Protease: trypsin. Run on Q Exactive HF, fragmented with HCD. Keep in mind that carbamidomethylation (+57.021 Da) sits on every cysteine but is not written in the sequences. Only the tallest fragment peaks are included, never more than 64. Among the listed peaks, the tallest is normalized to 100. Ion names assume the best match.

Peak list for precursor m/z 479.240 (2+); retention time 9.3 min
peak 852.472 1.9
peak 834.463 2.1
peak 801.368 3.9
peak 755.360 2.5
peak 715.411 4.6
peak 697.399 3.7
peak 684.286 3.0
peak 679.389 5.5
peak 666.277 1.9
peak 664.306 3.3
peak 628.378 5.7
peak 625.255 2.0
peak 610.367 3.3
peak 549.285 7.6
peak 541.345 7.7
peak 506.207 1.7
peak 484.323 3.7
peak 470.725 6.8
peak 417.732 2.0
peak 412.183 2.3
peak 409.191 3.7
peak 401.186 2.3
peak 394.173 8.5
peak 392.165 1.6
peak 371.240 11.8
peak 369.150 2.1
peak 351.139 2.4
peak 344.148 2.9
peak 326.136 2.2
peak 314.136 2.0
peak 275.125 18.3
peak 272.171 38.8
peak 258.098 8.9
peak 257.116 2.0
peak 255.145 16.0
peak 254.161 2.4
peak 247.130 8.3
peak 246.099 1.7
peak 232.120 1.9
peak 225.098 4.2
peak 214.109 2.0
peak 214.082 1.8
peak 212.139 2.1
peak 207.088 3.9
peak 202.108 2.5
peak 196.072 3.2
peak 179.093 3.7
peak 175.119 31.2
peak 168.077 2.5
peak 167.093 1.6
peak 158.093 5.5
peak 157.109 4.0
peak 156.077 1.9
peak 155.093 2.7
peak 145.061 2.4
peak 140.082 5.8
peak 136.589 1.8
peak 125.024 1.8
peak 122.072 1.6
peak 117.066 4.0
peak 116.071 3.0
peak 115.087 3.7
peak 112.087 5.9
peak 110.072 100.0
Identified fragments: 175.119 -> y1, 549.285 -> y5, 664.306 -> y6, 801.368 -> y7, 401.186 -> y7(2+), 409.191 -> b3, 684.286 -> b6, 157.109 -> y1-H2O, 158.093 -> y1-NH3, 392.165 -> b3-NH3, 666.277 -> b6-H2O, 470.725 -> p-NH3(2+), 117.066 -> internal-GS-CO, 145.061 -> internal-GS, 110.072 -> immonium H, 112.087 -> immonium R-NH3
Peptide call: RHDMGSVR, probability 99%
Share of listed intensity explained: 45%; Bonds covered: 5 of 7; Precursor neutral mass: 956.465 Da; Order not shown by the fragments: M4-S6